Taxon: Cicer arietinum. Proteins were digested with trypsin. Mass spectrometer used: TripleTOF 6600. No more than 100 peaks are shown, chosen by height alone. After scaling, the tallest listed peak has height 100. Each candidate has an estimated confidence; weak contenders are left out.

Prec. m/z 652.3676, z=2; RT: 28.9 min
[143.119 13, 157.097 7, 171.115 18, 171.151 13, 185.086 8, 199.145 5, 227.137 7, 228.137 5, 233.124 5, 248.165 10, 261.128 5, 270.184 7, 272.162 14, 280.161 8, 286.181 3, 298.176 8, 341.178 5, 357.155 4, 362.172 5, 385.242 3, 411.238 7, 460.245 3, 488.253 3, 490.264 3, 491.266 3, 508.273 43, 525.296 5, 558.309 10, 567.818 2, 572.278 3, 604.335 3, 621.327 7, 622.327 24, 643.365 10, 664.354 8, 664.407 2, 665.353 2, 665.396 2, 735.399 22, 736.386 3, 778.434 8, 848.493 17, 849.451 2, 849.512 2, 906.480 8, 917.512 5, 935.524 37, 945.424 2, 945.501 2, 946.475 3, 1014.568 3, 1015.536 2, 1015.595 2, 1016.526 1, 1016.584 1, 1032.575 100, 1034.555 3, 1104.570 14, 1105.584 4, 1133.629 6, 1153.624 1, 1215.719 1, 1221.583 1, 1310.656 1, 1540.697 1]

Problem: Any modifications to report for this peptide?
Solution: Nope.

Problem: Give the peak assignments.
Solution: y2 +TK = 248.165, y4 +PY = 508.273, y5 +N = 622.327, y6 +I = 735.399, y7 +I = 848.493, y8 +S = 935.524, y9 +P = 1032.575, y10 +T = 1133.629, b2 +GL = 171.115, b3 +T = 272.162, y4-H2O = 490.264, y8-H2O = 917.512, y9-H2O = 1014.568, y9-NH3 = 1015.536, y10-H2O^2+ = 558.309, b7-H2O = 664.407, b8-H2O = 778.434, a2 = 143.119, precursor-H2O^2+ = 643.365, internal IN = 228.137, internal PSI = 298.176, internal PYT = 362.172, internal INPY = 488.253

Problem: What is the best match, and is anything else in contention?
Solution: GLTPSIINPYTK (prob. 0.99)

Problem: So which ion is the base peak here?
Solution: mz=1032.575; ion=y9; description=the last 9 residues (PSIINPYTK), charge 1+

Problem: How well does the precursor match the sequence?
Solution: Error +1.8 ppm vs. calculated m/z 652.3665.